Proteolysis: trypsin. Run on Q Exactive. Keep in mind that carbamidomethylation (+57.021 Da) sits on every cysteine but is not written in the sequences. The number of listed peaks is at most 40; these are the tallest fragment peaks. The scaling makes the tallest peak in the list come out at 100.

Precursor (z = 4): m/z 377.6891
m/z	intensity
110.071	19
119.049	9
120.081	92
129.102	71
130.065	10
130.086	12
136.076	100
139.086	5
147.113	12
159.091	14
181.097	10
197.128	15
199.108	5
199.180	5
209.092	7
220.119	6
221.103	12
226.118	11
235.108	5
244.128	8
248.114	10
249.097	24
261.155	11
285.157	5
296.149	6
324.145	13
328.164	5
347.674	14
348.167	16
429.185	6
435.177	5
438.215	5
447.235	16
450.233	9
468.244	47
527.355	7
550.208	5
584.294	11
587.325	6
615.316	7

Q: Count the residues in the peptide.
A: It contains 11 residues.

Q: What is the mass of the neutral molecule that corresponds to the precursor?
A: It comes to 1506.727 Da, via (m/z − 1.00728) × 4.

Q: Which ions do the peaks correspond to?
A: imm. Y 136.076; imm. F 120.081; y1-18 129.102; b4-18 468.244; imm. H 110.071; y3 447.235; y5-17^2 348.167; imm. W 159.091; int(HW) 324.145; y1 147.113; y1-17 130.086; y4 584.294; y2 261.155; y2-17 244.128; b5-18 615.316; int(HW-28) 296.149; int(YQH) 429.185; y6^2 438.215

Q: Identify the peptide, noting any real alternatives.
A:
1) ELKDFYQHWNK - very strong, 99%

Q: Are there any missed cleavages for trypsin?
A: The peptide has 1, after K3.

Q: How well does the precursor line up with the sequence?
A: +1.1 ppm, based on a calculated m/z of 377.6887.

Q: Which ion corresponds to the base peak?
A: The peak at m/z 136.076 belongs to imm. Y, i.e. the immonium ion of tyrosine.